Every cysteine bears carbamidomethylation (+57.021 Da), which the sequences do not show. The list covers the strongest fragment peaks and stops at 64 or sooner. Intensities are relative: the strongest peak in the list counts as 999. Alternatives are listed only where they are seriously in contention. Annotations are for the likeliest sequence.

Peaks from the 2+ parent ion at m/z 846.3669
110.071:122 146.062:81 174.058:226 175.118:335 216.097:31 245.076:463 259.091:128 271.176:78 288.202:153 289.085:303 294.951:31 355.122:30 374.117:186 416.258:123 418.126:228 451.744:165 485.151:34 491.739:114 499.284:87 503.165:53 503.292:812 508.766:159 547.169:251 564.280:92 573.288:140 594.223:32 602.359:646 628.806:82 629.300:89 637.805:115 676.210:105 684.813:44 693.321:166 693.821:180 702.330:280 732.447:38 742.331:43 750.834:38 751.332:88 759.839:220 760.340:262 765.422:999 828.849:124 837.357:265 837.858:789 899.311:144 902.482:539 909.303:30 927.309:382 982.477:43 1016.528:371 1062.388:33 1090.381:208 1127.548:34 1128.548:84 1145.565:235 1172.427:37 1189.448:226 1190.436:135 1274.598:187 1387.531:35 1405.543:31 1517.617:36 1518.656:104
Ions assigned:
| m/z | ion |
|---|---|
| 175.12 | y1 +R |
| 288.20 | y2 +L |
| 416.26 | y3 +Q |
| 503.29 | y4 +S |
| 602.36 | y5 +V |
| 765.42 | y6 +Y |
| 902.48 | y7 +H |
| 451.74 | y7 2+ |
| 1016.53 | y8 +N |
| 508.77 | y8 2+ |
| 1145.57 | y9 +E |
| 573.29 | y9 2+ |
| 1274.60 | y10 +E |
| 637.81 | y10 2+ |
| 702.33 | y11 2+ +E |
| 759.84 | y12 2+ +D |
| 174.06 | b1 +[+42.0106]-M |
| 289.09 | b2 +D |
| 418.13 | b3 +E |
| 547.17 | b4 +E |
| 676.21 | b5 +E |
| 927.31 | b7 +NH |
| 1090.38 | b8 +Y |
| 1189.45 | b9 +V |
| 1517.62 | b12 +SQL |
| 271.18 | y2-NH3 |
| 1127.55 | y9-H2O |
| 1128.55 | y9-NH3 |
| 564.28 | y9-H2O 2+ |
| 628.81 | y10-H2O 2+ |
| 629.30 | y10-NH3 2+ |
| 693.32 | y11-H2O 2+ |
| 693.82 | y11-NH3 2+ |
| 750.83 | y12-H2O 2+ |
| 751.33 | y12-NH3 2+ |
| 909.30 | b7-H2O |
| 146.06 | a1 |
| 899.31 | a7 |
| 837.36 | p-H2O 2+ |
| 837.86 | p-NH3 2+ |
| 216.10 | internal SQ |
| 245.08 | internal DE |
| 259.09 | internal EE |
| 374.12 | internal DEE |
| 110.07 | imm. H |
| 760.34 | y12 2+ isotope |
Hits: {"[+42.0106]-MDEEENHYVSQLR": 0.99}
Mods: acetylation on the N-terminus
Elemental formula: C70H106N20O27S
Mass error: -3.8 ppm
Share of listed intensity explained: 91%
Backbone bonds with an ion: 12 of 12
Source protein: Ninein-like protein (NINL, Q9Y2I6)

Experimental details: Origin (species): Homo sapiens. The protein sample was treated with trypsin for digestion. Dissociation method: HCD.